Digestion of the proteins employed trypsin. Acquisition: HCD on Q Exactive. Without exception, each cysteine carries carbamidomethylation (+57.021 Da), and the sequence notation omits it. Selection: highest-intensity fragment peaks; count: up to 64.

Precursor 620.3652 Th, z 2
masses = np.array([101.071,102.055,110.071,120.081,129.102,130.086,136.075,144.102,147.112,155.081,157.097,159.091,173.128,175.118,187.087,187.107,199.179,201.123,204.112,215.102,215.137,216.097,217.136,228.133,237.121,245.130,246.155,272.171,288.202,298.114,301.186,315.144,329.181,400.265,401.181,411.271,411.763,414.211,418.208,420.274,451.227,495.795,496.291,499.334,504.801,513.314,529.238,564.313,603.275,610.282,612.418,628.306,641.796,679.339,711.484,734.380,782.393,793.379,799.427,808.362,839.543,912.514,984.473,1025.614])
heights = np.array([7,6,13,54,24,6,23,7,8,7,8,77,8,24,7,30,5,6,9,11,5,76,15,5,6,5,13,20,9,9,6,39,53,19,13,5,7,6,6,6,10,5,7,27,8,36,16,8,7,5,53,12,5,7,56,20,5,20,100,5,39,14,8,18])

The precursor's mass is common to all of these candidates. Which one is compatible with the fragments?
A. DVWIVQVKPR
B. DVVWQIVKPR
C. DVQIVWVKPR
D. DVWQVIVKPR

Candidate D. Counting the matched b and y ions gives 10 for A, 9 for B, 7 for C and 14 for D.

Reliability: very high
Peak assignments:
imm(Q): 101.071
imm(W): 159.091
y1: 175.118
a2: 187.107
b2: 215.102
QV internal: 228.133
y2: 272.171
WQ internal: 315.144
y3: 400.265
b3: 401.181
y7-17^2: 411.763
VWQ internal: 414.211
y7^2: 420.274
y4: 499.334
y8-17^2: 504.801
y8^2: 513.314
b4: 529.238
y5: 612.418
b5: 628.306
y6: 711.484
y7: 839.543
y8: 1025.614